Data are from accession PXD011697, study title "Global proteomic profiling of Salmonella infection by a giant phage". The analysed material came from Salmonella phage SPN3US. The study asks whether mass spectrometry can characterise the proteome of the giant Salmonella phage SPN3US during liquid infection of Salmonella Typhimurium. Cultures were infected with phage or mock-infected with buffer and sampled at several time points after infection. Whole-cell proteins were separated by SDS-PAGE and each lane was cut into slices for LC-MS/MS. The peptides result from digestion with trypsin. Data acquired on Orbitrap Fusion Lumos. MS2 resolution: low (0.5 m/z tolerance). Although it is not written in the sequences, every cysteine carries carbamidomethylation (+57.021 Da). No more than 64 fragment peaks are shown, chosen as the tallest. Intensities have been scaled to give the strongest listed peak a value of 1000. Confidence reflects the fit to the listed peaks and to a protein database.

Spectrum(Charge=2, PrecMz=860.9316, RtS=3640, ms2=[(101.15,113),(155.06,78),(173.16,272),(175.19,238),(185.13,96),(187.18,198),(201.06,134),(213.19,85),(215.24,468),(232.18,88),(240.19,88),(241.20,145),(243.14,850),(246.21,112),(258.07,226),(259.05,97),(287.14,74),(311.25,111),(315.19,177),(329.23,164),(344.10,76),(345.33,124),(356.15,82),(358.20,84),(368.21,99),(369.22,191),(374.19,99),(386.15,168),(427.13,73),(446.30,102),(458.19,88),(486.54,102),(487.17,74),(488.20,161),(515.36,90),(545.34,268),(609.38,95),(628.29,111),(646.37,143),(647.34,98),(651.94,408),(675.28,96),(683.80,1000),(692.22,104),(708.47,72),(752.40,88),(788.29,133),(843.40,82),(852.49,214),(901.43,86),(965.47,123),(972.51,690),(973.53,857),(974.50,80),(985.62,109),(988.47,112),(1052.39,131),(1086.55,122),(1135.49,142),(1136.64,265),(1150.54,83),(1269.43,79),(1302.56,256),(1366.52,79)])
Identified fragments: 175.19 y1; 232.18 y2; 345.33 y3; 545.34 y5; 646.37 y6; 972.51 y9; 487.17 y9++; 1135.49 y10; 201.06 b2; 329.23 b3; 458.19 b4; 628.29 y6-H2O; 311.25 b3-H2O; 173.16 a2
Assignment: TVQEQYPNDTSLLGR
Match confidence: confident, 99%
Modified residues: none
Elemental formula: C73H117N21O27
Error: +3.4 ppm
Intensity explained: 23%
Bonds covered: 10 of 14
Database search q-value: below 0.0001
Neutral mass: 1719.849 Da